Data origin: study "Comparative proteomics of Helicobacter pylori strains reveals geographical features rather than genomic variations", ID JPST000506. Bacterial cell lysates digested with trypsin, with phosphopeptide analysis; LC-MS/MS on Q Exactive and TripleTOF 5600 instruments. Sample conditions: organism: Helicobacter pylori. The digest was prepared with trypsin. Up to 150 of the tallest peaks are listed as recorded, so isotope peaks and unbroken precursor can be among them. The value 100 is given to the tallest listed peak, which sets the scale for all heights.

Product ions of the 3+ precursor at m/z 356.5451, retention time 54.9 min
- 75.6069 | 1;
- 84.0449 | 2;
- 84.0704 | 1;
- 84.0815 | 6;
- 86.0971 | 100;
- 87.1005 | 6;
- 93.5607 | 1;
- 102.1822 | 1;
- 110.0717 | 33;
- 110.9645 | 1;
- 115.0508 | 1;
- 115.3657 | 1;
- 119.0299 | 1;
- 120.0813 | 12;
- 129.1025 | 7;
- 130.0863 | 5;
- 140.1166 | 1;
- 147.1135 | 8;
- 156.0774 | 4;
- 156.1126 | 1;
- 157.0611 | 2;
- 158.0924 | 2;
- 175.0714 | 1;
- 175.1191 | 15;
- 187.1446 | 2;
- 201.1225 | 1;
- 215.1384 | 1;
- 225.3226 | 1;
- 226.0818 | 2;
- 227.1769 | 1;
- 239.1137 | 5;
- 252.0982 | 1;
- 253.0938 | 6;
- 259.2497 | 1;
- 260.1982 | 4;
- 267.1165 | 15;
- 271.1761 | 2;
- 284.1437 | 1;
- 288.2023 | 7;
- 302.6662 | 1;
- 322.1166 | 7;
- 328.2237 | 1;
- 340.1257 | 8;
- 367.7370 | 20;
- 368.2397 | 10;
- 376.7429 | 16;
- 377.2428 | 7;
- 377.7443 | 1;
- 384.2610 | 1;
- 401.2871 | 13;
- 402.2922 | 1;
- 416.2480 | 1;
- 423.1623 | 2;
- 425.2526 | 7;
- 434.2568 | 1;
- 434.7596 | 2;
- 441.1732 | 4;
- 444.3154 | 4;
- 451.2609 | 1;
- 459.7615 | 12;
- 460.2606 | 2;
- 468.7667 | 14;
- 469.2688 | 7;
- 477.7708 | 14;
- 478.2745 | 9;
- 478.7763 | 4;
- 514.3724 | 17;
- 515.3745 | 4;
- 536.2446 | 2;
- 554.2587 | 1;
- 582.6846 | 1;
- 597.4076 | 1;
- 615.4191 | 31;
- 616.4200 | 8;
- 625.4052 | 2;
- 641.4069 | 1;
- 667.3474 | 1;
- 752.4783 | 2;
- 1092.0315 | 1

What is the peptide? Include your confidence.
ISDHTLLIR (confidence 0.99)

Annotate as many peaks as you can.
86.10 Imm-L/I; 87.10 Imm-L/I M+1; 110.07 Imm-H; 158.09 y1-NH3+; 175.12 y1+; 187.14 int(TL-CO); 201.12 b2+; 215.14 int(TL); 227.18 int(LL); 239.11 int(HT); 253.09 int(DH); 271.18 y2-NH3+; 288.20 y2+; 322.12 int(SDH-H2O); 328.22 int(TLL); 340.13 int(SDH); 367.74 y6-H2O++; 368.24 y6-H2O++ M+1; 376.74 y6++; 377.24 y6++ M+1; 377.74 y6++ M+2; 384.26 y3-NH3+; 401.29 y3+; 402.29 y3+ M+1; 425.25 y7-H2O++; 434.26 y7++; 441.17 int(SDHT); 468.77 y8-H2O++; 469.27 y8-H2O++ M+1; 477.77 y8++; 478.27 y8++ M+1; 478.78 y8++ M+2; 514.37 y4+; 515.37 y4+ M+1; 536.24 b5-H2O+; 554.26 b5+; 597.41 y5-H2O+; 615.42 y5+; 616.42 y5+ M+1; 667.35 b6+; 752.48 y6+

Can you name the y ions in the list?
y1, y2, y3, y4, y5, y6, y7 and y8.

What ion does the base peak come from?
Assignment for m/z 86.0971: Imm-L/I, i.e. the immonium ion of leucine or isoleucine.